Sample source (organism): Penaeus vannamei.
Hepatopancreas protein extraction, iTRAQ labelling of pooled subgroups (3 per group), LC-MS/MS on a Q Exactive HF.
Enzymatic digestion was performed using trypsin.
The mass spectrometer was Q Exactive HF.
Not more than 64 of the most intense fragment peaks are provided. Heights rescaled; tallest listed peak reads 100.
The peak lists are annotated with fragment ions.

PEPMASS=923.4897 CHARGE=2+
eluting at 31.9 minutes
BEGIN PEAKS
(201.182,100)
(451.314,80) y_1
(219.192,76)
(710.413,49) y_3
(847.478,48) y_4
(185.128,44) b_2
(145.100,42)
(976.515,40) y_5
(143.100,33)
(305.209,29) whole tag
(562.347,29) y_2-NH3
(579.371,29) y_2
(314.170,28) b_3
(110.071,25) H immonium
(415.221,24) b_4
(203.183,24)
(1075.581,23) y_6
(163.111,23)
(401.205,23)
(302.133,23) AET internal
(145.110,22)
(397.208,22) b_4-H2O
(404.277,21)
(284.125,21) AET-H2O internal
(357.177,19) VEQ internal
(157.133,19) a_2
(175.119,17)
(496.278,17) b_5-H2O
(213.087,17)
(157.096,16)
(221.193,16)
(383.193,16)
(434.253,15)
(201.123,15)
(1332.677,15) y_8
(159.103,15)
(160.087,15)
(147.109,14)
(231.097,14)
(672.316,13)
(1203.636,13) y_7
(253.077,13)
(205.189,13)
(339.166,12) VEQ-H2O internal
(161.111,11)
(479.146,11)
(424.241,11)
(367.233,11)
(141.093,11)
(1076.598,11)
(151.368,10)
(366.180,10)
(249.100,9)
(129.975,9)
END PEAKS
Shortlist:
1. IAETVEQVEHMQK[iTRAQ8plex] 99%
Modified residues: an iTRAQ 8-plex tag on K13
Calculated monoisotopic mass: 1844.9609 Da
Mass error: +2.1 ppm
Share of listed intensity explained: 47%
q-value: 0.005
Source protein: Dynein heavy chain, cytoplasmic (C7M84_025389, A0A3R7PSP3)
Organism: Penaeus vannamei
Precursor neutral mass: 1844.965 Da
Order taken from the database: I1-A2